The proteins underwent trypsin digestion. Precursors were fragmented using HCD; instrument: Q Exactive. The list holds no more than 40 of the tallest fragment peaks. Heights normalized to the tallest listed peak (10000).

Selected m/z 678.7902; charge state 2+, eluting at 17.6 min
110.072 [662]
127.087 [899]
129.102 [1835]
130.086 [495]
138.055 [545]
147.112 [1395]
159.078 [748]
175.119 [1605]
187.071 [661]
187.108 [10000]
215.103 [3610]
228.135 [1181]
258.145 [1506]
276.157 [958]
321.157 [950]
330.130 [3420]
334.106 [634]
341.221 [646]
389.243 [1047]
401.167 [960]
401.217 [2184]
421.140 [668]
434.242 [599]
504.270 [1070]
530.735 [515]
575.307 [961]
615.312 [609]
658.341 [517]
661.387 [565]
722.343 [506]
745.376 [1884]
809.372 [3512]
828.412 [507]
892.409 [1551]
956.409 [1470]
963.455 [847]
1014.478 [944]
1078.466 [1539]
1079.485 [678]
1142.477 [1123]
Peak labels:
mz,ion
129.10,y(1)-H2O
130.09,y(1)-NH3
147.11,y(1)
159.08,internal-DA-CO
187.07,internal-DA
187.11,a(2)
215.10,b(2)
258.15,y(2)-H2O
276.16,y(2)
330.13,b(3)
334.11,internal-DAM(ox)
389.24,y(3)
401.17,b(4)
421.14,internal-DAM(ox)S
504.27,y(4)
575.31,y(5)
658.34,y(6)-CH4SO
722.34,y(6)
745.38,y(7)-CH4SO
809.37,y(7)
892.41,y(8)-CH4SO
956.41,y(8)
963.46,y(9)-CH4SO
1142.48,y(10)
Candidates:
- DVDAM(ox)SM(ox)ADIEK (99%)
Modified residues: oxidation on M5 and oxidation on M7 | Molecular formula: C53H89N13O24S2 | Calculated mass: 1355.5585 Da | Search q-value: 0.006 | Precursor neutral mass: 1355.566 Da | Order taken from the database: D1-V2